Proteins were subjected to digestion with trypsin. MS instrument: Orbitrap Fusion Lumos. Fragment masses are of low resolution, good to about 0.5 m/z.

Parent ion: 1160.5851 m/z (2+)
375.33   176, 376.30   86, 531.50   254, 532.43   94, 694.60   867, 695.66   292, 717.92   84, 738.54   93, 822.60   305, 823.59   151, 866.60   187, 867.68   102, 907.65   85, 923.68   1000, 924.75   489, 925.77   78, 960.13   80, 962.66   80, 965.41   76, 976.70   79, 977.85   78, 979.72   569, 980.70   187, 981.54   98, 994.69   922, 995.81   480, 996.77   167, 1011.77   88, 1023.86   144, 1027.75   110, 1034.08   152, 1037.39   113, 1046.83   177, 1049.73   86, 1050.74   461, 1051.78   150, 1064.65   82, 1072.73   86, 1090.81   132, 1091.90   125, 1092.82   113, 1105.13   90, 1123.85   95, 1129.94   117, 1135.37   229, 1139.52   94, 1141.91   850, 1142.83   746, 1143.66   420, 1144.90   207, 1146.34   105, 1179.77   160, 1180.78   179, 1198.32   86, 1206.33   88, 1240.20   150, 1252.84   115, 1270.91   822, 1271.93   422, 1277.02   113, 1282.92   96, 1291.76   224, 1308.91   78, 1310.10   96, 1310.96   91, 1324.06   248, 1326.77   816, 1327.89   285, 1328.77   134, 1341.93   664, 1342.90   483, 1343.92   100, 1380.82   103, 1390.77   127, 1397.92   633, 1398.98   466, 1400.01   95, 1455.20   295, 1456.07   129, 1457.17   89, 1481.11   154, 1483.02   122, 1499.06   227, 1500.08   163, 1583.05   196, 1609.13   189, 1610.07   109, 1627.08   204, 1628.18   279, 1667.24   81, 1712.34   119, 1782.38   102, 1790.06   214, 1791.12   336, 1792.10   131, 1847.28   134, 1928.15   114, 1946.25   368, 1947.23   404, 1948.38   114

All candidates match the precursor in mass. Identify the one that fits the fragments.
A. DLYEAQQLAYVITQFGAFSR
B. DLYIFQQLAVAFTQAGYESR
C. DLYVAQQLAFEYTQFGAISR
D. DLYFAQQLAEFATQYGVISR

Answer: D
The b and y ion matches total 2 for A, 4 for B, 5 for C and 26 for D.

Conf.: 99%
Marked peaks: y3 at 375.33; y5 at 531.50; y6 at 694.60; y7 at 822.60; y8 at 923.68; y9 at 994.69; y10 at 1141.91; y11 at 1270.91; y12 at 1341.93; y13 at 1455.20; y14 at 1583.05; y16 at 1782.38; y17++ at 965.41; y18++ at 1046.83; b6 at 738.54; b7 at 866.60; b8 at 979.72; b9 at 1050.74; b10 at 1179.77; b11 at 1326.77; b12 at 1397.92; b13 at 1499.06; b14 at 1627.08; b15 at 1790.06; b16 at 1847.28; b17 at 1946.25; y9-H2O at 976.70; y10-H2O at 1123.85; y11-H2O at 1252.84; b8-NH3 at 962.66; b11-H2O at 1308.91; b12-NH3 at 1380.82; b14-H2O at 1609.13; b17-H2O at 1928.15; y5 isotope at 532.43; y6 isotope at 695.66; y7 isotope at 823.59; b7 isotope at 867.68; y8 isotope at 924.75; b8 isotope at 980.70; y9 isotope at 995.81; b9 isotope at 1051.78; y10 isotope at 1142.83; y11 isotope at 1271.93; b11 isotope at 1327.89; y12 isotope at 1342.90; b12 isotope at 1398.98; y13 isotope at 1456.07; b13 isotope at 1500.08; b14-H2O isotope at 1610.07; b17 isotope at 1947.23